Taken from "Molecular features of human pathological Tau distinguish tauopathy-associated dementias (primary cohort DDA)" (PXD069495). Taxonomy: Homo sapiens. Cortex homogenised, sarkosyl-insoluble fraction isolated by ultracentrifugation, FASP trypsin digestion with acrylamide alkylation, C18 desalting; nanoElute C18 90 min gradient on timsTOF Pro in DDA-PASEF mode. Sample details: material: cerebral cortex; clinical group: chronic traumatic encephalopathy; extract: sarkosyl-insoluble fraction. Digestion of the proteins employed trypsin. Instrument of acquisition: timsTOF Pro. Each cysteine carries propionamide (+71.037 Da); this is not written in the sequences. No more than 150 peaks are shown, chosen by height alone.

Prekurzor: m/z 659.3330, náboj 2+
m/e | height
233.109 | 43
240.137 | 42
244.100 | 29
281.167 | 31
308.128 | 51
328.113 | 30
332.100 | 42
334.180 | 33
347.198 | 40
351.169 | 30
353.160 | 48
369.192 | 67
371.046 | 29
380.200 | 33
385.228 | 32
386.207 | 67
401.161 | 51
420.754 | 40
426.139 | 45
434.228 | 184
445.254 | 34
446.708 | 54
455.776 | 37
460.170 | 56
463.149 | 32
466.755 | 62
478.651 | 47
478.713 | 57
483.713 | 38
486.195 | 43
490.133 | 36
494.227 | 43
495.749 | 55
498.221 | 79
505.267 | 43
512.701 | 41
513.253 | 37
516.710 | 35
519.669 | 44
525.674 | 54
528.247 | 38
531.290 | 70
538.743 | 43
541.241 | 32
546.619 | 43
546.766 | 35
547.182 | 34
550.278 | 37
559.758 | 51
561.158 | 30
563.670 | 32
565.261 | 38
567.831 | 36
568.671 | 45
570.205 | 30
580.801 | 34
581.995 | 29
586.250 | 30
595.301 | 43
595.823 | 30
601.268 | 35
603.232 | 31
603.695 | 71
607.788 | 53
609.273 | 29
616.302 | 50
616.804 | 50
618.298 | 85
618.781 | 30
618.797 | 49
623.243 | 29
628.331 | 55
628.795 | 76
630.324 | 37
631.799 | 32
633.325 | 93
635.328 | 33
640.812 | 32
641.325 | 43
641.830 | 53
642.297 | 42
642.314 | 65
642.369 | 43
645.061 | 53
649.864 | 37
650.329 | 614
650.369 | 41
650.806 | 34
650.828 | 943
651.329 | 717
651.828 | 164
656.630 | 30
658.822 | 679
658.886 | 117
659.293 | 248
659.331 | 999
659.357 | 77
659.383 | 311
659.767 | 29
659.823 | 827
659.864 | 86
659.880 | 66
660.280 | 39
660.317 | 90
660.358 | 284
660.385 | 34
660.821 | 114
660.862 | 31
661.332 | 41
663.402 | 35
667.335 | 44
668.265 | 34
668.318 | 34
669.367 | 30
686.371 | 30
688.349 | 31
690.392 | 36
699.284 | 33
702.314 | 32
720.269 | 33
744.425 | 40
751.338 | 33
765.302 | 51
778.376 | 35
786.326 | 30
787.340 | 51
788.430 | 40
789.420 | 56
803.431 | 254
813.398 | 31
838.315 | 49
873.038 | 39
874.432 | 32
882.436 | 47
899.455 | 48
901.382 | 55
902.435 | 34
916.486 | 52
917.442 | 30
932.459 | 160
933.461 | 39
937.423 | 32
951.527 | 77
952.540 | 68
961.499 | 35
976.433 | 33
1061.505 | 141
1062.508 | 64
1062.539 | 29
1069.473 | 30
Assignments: 347.198 -> y3 +AEK, 434.228 -> y4 +S, 505.267 -> y5 +A, 633.325 -> y6 +Q, 803.431 -> y8 +GL, 932.459 -> y9 +E, 1061.505 -> y10 +E, 595.301 -> y11^2 +K, 386.207 -> b3 +QKE, 616.302 -> y6-NH3, 240.137 -> b2-NH3, 498.221 -> b4-NH3, 667.335 -> b6-H2O, 668.318 -> b6-NH3, 334.180 -> b6-H2O^2, 513.253 -> b10-NH3^2, 650.329 -> prec-H2O^2, 650.828 -> prec-NH3^2, 651.329 -> prec-NH3^2 iso1, 651.828 -> prec-NH3^2 iso2, 933.461 -> y9 iso1, 1062.508 -> y10 iso1
Ranked matches:
  QKEEGLQASAEK	99%
PTMs: none; Molecular formula: C54H92N16O22; Calculated mass: 1316.6572 Da; Error: -4.4 ppm; Intensity explained: 31%; Bonds covered: 8 of 11; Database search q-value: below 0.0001; Source protein: Ankyrin-2 (ANK2, Q01484); Location: 1714-1725; Species: Homo sapiens; Precursor neutral mass: 1316.651 Da
Likely interfering peptide: AEAEQEKDQLR [z=2] - 531.290 -> y4, 659.383 -> y5, 788.430 -> y6, 916.486 -> y7